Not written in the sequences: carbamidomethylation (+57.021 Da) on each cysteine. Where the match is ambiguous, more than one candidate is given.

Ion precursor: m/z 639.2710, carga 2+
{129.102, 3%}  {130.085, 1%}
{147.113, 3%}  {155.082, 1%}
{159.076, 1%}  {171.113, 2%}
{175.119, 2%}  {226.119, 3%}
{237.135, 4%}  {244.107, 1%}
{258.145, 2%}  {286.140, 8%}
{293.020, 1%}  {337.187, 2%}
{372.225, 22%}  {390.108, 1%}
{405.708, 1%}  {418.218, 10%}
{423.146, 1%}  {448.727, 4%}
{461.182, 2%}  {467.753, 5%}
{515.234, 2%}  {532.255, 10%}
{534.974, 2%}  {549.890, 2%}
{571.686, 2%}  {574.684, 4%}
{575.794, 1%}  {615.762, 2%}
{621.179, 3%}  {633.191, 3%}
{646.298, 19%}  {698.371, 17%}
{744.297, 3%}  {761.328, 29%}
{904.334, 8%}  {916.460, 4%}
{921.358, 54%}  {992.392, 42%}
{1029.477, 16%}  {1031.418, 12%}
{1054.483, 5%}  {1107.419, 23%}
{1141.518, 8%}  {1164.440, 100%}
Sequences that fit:
1. IGDACDNCPQK (0.90)
Mods: only the fixed ones
Molecular formula: C49H80N16O20S2
Calculated mass: 1276.5176 Da
Precursor error: +7.7 ppm
Share of listed intensity explained: 75%
Backbone bonds with an ion: 9 of 10
Taxon: Homo sapiens
Peptide ends: one end was not made by the enzyme
Order not shown by the fragments: P9-Q10
What each peak is: [(1164.440, "y10"), (921.358, "y7"), (992.392, "y8"), (761.328, "y6"), (1107.419, "y9"), (372.225, "y3"), (646.298, "y5"), (532.255, "y4"), (904.334, "y7-NH3"), (286.140, "b3"), (226.119, "PQ internal"), (744.297, "y6-NH3"), (129.102, "y1-H2O"), (147.113, "y1"), (258.145, "a3"), (461.182, "y7 2+"), (515.234, "y4-NH3"), (171.113, "b2"), (390.108, "CDN internal"), (130.085, "y1-NH3")]

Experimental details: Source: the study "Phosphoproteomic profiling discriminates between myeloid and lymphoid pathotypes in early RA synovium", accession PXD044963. The sample was taken from Homo sapiens. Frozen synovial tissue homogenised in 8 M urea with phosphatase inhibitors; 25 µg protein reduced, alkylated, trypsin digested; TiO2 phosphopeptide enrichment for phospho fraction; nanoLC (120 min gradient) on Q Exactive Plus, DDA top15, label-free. Sample conditions: material: synovial tissue biopsy; clinical group: rheumatoid arthritis, myeloid pathotype; treatment: none (treatment-naive); extract: total proteome. Cleaved with trypsin.